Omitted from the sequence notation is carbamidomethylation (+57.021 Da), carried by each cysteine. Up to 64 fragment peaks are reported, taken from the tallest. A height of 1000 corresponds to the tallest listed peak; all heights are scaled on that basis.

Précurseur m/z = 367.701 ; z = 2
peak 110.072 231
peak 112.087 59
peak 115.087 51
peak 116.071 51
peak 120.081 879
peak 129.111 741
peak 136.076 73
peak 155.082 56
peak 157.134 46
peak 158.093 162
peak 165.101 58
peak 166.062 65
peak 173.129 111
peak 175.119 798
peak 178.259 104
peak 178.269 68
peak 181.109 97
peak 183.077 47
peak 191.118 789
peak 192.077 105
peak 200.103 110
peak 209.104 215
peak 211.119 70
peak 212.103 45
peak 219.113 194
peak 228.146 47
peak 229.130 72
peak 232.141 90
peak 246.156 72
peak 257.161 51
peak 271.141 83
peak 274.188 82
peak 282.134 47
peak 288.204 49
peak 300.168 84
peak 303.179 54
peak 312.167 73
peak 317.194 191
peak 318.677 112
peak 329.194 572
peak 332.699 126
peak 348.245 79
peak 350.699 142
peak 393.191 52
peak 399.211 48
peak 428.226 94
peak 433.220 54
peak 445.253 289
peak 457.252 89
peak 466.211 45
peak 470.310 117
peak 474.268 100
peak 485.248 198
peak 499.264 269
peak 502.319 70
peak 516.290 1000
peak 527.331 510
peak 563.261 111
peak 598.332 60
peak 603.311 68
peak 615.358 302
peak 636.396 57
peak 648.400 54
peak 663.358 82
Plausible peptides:
- AFAQAAR - 0.99
Modified residues: none
Neutral mass: 733.387 Da
Stretches of unproven order: none
Fragment annotation:
| m/z | ion |
|---|---|
| 516.29 | y5 |
| 120.08 | imm F |
| 175.12 | y1 |
| 191.12 | a2 |
| 445.25 | y4 |
| 499.26 | y5-NH3 |
| 219.11 | b2 |
| 317.19 | y3 |
| 158.09 | y1-NH3 |
| 200.10 | internal-AQ |
| 428.23 | y4-NH3 |
| 300.17 | y3-NH3 |
| 271.14 | internal-AQA |
| 663.36 | y6 |
| 246.16 | y2 |
| 229.13 | y2-NH3 |
| 112.09 | imm R-NH3 |
| 228.15 | y2-H2O |

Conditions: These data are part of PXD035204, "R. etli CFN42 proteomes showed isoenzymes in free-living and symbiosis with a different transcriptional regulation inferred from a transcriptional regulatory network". The specimen is from Rhizobium etli CFN 42. Sample conditions: strain: CFN42; material: free-living cells; setting: free-living culture; time: 6 h growth; medium: minimal medium with ammonium chloride and succinate. The proteins had been digested by trypsin. Instrument: LTQ (fragmentation by HCD).